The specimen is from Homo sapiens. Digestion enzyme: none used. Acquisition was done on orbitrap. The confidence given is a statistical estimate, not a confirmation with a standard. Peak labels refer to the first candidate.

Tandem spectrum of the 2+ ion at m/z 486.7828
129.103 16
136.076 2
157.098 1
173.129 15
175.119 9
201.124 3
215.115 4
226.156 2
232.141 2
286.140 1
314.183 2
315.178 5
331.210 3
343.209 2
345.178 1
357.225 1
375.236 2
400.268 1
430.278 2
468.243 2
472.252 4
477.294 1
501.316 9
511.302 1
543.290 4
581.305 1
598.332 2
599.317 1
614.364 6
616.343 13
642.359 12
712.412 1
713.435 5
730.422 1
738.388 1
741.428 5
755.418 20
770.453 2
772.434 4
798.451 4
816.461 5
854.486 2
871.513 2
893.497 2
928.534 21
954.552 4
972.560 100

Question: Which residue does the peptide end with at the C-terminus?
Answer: The residue is arginine (R).

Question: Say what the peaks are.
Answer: 175.119 y1, 232.141 y2, 331.210 y3, 430.278 y4, 501.316 y5, 616.343 y6, 871.513 y8, 201.124 b2, 357.225 b3, 472.252 b4, 543.290 b5, 642.359 b6, 741.428 b7, 798.451 b8, 215.115 y2-NH3, 314.183 y3-NH3, 598.332 y6-H2O, 599.317 y6-NH3, 755.418 y7-NH3, 854.486 y8-NH3, 173.129 a2, 614.364 a6, 713.435 a7, 770.453 a8, 972.560 parent, 129.103 internal-VG-CO, 157.098 internal-VG, 286.140 internal-DAV

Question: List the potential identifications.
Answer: TVRDAVVGR
Estimated confidence: 0.99

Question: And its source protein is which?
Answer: Atlastin-3 (ATL3, Q6DD88), residues 525 to 533.